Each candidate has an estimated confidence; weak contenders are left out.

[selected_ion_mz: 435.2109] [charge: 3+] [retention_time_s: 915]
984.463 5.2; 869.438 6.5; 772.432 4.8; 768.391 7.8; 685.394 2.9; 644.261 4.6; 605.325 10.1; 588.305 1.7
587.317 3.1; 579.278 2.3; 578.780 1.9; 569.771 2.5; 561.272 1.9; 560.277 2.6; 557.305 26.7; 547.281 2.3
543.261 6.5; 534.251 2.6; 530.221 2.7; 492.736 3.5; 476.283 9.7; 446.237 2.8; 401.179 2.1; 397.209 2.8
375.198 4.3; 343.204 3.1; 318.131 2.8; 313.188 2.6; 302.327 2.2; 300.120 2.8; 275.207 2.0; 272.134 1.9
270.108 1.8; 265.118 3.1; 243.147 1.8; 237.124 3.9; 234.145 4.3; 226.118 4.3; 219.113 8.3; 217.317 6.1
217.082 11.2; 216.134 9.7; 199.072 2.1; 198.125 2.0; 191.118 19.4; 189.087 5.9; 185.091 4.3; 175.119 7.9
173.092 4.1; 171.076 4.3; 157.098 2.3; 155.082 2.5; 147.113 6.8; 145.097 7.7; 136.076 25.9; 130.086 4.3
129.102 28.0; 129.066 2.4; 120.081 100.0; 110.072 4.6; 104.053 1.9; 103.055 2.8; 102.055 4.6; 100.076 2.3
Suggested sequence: FATDTYESNKK
Posterior probability: 99%
Modified residues: none
Elemental formula: C57H86N14O21
Error: +1.3 ppm
Matched intensity: 70%
Cleavages seen: 9 of 10
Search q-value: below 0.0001
Measured neutral mass: 1302.611 Da
Explained peaks:
* 147.113 = y1
* 275.207 = y2
* 476.283 = y4
* 605.325 = y5
* 768.391 = y6
* 869.438 = y7
* 984.463 = y8
* 492.736 = y8++
* 543.261 = y9++
* 578.780 = y10++
* 219.113 = b2
* 129.102 = y1-H2O
* 130.086 = y1-NH3
* 587.317 = y5-H2O
* 588.305 = y5-NH3
* 534.251 = y9-H2O++
* 569.771 = y10-H2O++
* 191.118 = a2
* 145.097 = internal AT-CO
* 155.082 = internal AT-H2O
* 173.092 = internal AT
* 189.087 = internal TD-CO
* 199.072 = internal TD-H2O
* 217.082 = internal TD
* 237.124 = internal TY-CO
* 243.147 = internal NK
* 265.118 = internal TY
* 300.120 = internal TDT-H2O
* 318.131 = internal TDT
* 102.055 = E immonium
* 120.081 = F immonium
* 136.076 = Y immonium
* 579.278 = y10++ isotope

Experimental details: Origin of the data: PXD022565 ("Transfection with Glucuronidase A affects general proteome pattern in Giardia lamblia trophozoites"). Sampled organism(s): Giardia duodenalis assemblage B. Sample details: strain: WBC6; material: trophozoites; genotype: wild type (untransfected); medium: modified TYI-S-33. The enzyme used for digestion was trypsin. How were the spectra acquired? On Q Exactive HF, using HCD.